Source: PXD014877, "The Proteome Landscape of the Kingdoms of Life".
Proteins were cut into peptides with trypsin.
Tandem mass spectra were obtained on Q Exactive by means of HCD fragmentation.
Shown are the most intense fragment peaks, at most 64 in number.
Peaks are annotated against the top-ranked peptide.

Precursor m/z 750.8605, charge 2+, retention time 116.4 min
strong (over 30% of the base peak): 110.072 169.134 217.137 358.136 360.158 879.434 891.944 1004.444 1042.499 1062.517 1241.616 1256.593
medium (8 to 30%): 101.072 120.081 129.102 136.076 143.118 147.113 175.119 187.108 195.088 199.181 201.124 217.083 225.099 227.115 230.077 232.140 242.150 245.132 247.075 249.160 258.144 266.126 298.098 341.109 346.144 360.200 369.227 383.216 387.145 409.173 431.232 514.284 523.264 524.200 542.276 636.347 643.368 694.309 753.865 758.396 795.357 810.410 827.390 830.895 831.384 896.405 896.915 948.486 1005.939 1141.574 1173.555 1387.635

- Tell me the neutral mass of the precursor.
  Using (m/z − 1.00728) × 2, the mass is 1499.706 Da.

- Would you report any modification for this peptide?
  The answer is no.

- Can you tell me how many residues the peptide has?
  12 residues in total.

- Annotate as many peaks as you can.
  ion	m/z
y1 +R	175.119
y2 +G	232.140
y3 +Q	360.200
y4 +Y	523.264
y5 +L	636.347
y7 +EN	879.434
y8 +Y	1042.499
y9 +V	1141.574
y10 +D	1256.593
y11 +M	1387.635
b2 +IM	245.132
b3 +D	360.158
a2	217.137
MDV internal	346.144
imm. Q	101.072
imm. Y	136.076

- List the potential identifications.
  {"IMDVYENLYQGR": 0.99}

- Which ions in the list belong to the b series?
  b2 and b3.

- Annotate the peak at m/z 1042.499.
  mz=1042.499; ion=y8; description=the last 8 residues (YENLYQGR), charge 1+